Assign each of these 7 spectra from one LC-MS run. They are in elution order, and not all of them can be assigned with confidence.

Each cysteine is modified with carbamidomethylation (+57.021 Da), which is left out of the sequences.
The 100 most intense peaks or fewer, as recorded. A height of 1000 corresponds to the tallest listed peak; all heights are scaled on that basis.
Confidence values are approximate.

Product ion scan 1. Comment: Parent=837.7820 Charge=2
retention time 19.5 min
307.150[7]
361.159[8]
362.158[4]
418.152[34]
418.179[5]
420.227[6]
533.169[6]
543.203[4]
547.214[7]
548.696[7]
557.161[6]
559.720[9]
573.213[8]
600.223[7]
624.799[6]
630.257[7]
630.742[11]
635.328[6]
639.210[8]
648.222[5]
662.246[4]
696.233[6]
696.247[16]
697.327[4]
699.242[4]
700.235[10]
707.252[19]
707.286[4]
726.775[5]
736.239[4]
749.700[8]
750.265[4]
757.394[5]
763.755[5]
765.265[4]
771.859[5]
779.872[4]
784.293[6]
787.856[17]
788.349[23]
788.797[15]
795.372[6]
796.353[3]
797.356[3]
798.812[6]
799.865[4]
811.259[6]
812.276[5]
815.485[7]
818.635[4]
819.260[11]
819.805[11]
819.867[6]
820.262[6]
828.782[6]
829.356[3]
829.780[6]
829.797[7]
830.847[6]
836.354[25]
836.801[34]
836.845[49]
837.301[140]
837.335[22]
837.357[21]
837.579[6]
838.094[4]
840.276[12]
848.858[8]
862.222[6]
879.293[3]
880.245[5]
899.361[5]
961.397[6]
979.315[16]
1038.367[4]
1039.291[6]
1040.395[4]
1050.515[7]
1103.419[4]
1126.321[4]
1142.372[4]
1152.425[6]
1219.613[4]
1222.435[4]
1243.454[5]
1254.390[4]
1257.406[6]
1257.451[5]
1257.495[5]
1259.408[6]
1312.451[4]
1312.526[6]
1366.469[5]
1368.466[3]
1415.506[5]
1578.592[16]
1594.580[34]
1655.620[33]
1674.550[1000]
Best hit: GYDRY(ph)EDYDY(ph)R, 30%; else GY(ph)DRYEDYDY(ph)R, 20%; else other, 50%
Peak assignments (top candidate): y(2) +Y(ph)R = 418.152, y(3) +D = 533.169, y(4) +Y = 696.247, y(5) +D = 811.259, b(7) = 979.315, b(8) +Y = 1142.372, b(9) +D = 1257.406, prec-H3PO4²⁺ = 788.797, prec-H2O²⁺ = 828.782, prec = 1674.550

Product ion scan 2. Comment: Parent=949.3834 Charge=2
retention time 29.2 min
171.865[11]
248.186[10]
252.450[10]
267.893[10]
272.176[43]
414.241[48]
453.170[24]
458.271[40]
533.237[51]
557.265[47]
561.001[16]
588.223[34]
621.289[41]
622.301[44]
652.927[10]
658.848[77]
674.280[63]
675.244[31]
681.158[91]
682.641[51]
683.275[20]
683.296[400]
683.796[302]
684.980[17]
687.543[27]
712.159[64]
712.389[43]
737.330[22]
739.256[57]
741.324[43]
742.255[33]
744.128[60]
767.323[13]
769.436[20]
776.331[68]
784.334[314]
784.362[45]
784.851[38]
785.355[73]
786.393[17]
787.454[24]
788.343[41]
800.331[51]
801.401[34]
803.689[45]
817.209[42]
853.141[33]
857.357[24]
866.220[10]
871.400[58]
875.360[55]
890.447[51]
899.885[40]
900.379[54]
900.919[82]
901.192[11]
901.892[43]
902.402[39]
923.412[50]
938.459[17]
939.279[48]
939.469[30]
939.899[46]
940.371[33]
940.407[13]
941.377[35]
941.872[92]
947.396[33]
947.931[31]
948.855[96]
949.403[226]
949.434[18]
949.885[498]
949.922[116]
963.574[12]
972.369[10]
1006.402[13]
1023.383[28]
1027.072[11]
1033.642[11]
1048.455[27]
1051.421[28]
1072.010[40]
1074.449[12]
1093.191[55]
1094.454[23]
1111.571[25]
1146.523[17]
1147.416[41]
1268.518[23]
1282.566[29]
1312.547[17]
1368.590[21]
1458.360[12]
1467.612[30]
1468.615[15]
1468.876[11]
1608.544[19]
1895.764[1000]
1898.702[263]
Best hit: DESTDSGLSMSSY(ph)SVPR, 80%; else DESTDSGLSMSS(ph)YSVPR, 5%; else other, 15%
Protein match: Transcriptional coactivator YAP1 (YAP1, P46937)
Residues: 395-411
Peak assignments (top candidate): y(2) +PR = 272.176, y(4) +SV = 458.271, y(6) +SY(ph) = 788.343, y(7) +S = 875.360, y(8) +M = 1006.402, b(10) = 1023.383, y(5)-H2O = 683.296, y(7)-H2O = 857.357, b(15)-H2O = 1608.544, prec-H3PO4²⁺ = 900.379, prec-H2O²⁺ = 940.371

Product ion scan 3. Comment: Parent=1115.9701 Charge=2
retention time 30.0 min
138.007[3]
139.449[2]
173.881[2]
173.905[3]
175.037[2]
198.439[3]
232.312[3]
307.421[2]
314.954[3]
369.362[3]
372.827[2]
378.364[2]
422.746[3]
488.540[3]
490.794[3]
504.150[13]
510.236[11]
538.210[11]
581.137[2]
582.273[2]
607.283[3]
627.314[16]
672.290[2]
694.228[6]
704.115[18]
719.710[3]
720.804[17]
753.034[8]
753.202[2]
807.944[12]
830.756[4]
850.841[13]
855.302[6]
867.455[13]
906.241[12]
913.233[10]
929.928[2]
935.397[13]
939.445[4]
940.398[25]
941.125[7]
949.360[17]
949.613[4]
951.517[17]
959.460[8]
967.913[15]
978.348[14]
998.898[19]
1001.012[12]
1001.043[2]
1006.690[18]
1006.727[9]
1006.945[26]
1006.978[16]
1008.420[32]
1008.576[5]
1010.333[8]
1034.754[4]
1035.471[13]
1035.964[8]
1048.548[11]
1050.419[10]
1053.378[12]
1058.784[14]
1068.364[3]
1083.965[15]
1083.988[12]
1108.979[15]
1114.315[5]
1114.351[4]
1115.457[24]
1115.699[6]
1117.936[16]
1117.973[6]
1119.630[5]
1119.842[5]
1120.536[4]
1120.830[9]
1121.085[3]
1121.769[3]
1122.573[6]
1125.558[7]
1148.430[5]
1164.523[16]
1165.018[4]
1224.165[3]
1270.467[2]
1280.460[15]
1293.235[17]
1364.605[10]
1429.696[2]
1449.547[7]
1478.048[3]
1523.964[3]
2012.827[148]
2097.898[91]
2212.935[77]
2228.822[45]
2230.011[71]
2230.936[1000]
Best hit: FAPPVDRPAPTY(ph)SNM(ox)EEVD, 75%; else FAPPVDRPAPTYS(ph)NM(ox)EEVD, 5%; else other, 20%
Peak assignments (top candidate): y(17) = 2012.827, b(6) = 627.314, b(10) = 1048.548, b(16)²⁺ = 935.397, b(18) +EV = 2097.898, prec-CH4SO²⁺ = 1083.965, prec = 2230.936

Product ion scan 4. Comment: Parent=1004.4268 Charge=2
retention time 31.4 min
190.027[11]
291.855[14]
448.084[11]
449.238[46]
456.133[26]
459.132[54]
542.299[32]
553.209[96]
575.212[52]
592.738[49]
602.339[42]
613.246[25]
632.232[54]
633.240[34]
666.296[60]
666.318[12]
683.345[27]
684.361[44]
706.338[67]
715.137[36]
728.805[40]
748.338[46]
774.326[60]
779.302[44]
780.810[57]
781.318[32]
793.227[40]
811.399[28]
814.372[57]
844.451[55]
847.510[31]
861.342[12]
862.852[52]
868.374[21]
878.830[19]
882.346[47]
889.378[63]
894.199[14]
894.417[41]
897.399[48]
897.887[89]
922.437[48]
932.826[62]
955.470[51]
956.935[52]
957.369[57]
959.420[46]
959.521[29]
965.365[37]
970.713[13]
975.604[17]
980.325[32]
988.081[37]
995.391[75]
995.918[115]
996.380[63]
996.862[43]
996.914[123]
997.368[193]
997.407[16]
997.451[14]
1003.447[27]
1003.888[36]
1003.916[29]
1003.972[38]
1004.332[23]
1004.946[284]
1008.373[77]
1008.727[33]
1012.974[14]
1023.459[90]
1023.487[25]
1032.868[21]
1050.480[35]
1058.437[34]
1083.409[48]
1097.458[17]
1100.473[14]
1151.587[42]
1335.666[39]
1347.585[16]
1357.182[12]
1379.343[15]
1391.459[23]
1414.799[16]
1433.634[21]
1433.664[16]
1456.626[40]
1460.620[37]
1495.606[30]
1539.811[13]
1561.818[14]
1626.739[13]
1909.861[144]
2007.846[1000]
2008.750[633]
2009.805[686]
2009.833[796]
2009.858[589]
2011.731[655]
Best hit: DVAECGPQQELDLNS(ph)PR, 90%
Share of listed intensity explained: 20%
Cleavages seen: 6 of 16
Protein match: Mini-chromosome maintenance complex-binding protein (MCMBP, Q9BTE3)
Residues: 104-120
Peak assignments: y(4) = 553.209, y(5) +L = 666.296, y(7) +LD = 894.417, y(8) +E = 1023.459, y(12) = 1433.634, b(5) = 575.212, b(6) +G = 632.232, y(6)-H3PO4 = 683.345, y(12)-H3PO4 = 1335.666, y(13)-H3PO4²⁺ = 748.338, prec-NH3²⁺ = 995.918, prec = 2007.846, b(6) iso1 = 633.240

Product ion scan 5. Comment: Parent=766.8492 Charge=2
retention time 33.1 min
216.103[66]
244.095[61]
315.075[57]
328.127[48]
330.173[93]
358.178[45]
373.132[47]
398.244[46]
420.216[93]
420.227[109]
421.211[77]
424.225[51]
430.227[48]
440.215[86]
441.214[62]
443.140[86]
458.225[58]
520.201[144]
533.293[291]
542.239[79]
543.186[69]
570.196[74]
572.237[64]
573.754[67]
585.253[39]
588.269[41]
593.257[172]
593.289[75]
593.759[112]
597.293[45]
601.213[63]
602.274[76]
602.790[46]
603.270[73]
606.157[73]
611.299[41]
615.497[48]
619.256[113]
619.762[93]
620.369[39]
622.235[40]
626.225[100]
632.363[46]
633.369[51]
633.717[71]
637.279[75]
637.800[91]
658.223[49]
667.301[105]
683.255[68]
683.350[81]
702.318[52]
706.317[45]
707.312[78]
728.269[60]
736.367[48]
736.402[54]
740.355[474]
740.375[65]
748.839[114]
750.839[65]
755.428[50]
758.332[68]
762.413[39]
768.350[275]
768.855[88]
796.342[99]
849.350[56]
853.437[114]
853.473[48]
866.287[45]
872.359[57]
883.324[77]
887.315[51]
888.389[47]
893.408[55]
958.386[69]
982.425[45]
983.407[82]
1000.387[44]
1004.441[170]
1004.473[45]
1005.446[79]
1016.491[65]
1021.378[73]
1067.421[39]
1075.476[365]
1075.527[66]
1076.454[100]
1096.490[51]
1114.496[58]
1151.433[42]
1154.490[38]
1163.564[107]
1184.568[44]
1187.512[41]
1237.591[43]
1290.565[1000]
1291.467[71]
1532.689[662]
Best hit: QLSEY(ph)EGILDASK, 90%
Share of listed intensity explained: 20%
Cleavages seen: 4 of 12
Protein match: Protein phosphatase Slingshot homolog 1 (SSH1, Q8WYL5)
Residues: 439-451
Peak assignments: y(4) = 420.216, y(5) +L = 533.293, y(9) = 1075.476, b(4) = 458.225, b(7) +Y(ph)EG = 887.315, b(8) +I = 1000.387, y(11)-H2O²⁺ = 637.279, b(4)-H2O = 440.215, b(5)-H2O = 683.255, a(4) = 430.227, prec-NH3²⁺ = 758.332, prec = 1532.689

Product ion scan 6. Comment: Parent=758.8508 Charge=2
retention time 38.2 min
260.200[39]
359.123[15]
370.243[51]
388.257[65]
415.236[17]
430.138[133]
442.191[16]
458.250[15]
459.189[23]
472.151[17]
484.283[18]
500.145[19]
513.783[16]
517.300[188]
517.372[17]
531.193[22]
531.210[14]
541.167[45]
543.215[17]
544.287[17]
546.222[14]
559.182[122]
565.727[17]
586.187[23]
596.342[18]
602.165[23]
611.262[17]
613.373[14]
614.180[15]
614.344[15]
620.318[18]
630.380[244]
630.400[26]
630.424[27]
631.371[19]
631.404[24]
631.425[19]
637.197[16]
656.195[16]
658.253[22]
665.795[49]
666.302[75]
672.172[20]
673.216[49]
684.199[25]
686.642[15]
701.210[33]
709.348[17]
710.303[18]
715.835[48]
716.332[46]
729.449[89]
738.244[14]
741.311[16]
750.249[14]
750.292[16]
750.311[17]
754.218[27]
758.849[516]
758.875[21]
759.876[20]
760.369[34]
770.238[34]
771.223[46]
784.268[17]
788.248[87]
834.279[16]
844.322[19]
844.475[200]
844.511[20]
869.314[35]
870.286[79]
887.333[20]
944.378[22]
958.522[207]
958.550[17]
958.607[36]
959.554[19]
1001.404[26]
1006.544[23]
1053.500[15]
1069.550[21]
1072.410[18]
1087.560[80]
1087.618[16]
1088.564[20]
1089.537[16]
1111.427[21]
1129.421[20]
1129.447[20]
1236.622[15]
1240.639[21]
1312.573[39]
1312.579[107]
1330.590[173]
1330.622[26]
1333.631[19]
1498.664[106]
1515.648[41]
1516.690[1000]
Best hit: SVY(ph)ENDVLEQLK, 99%
Share of listed intensity explained: 72%
Cleavages seen: 9 of 11
Protein match: Regulation of nuclear pre-mRNA domain-containing protein 1A (RPRD1A, Q96P16)
Residues: 115-126
Peak assignments: y(2) +LK = 260.200, y(3) +Q = 388.257, y(4) +E = 517.300, y(5) +L = 630.380, y(6) +V = 729.449, y(7) +D = 844.475, y(8) +N = 958.522, y(9) +E = 1087.560, y(9)²⁺ = 544.287, y(10) +Y(ph) = 1330.590, y(10)²⁺ = 665.795, b(3) +SVY(ph) = 430.138, b(4) +E = 559.182, b(5) +N = 673.216, b(6) +D = 788.248, b(7) +V = 887.333, b(9) +LE = 1129.447, y(3)-H2O = 370.243, y(9)-H2O = 1069.550, y(10)-H2O = 1312.579, b(4)-H2O = 541.167, b(5)-NH3 = 656.195, b(6)-H2O = 770.238, b(6)-NH3 = 771.223, b(7)-H2O = 869.314, b(7)-NH3 = 870.286, b(9)-H2O = 1111.427, prec²⁺ = 758.849, prec = 1516.690, internal-END = 359.123, internal-VY(ph)E = 472.151, y(10)²⁺ iso1 = 666.302, y(9) iso1 = 1088.564

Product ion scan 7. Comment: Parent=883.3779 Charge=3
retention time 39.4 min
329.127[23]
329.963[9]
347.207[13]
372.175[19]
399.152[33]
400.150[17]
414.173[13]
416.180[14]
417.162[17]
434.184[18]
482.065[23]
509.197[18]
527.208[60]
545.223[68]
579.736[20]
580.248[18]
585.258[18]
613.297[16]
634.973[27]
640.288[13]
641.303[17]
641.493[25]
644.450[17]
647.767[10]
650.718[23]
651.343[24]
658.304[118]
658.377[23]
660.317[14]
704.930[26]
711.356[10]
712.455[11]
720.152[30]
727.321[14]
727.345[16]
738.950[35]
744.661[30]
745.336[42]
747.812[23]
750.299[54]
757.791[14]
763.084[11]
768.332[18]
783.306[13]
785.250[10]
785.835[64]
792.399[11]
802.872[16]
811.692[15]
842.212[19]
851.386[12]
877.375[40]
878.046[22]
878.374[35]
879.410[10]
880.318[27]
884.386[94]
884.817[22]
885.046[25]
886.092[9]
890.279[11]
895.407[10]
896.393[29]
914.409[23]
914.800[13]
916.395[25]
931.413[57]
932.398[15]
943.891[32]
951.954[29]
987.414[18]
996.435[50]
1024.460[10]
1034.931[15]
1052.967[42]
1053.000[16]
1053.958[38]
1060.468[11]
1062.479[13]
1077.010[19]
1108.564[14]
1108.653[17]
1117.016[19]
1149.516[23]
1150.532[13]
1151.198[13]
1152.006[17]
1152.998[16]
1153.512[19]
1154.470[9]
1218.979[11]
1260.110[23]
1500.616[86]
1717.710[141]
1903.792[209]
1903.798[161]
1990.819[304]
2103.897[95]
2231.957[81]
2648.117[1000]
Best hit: ESEAQISWFAPEDHGY(ph)GTEVSTK, 90%
Share of listed intensity explained: 59%
Cleavages seen: 9 of 22
Protein match: ATP-dependent DNA/RNA helicase DHX36 (DHX36, Q9H2U1)
Residues: 109-131
Peak assignments: y(10)²⁺ = 579.736, y(13)²⁺ +PED = 750.299, y(14)²⁺ +A = 785.835, y(15) +F = 1717.710, y(16) +W = 1903.792, y(17) +S = 1990.819, y(18) +I = 2103.897, y(19) +Q = 2231.957, y(20)²⁺ +A = 1152.006, b(4) = 417.162, b(5) +Q = 545.223, b(6) +I = 658.304, b(7) +S = 745.336, b(8) +W = 931.413, b(10) +FA = 1149.516, y(16)-NH3²⁺ = 943.891, b(4)-H2O = 399.152, b(5)-H2O = 527.208, b(6)-H2O = 640.288, b(7)-H2O = 727.321, b(9)-H2O = 1060.468, prec-H2O³⁺ = 877.375, prec = 2648.117, internal-SEAQ = 416.180

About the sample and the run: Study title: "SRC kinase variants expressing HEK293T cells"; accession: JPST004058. The sample was obtained from Homo sapiens. Experimental condition: strain: HEK293T; material: cell lysate; extract: TiO2 phosphopeptide enrichment. Enzyme: trypsin.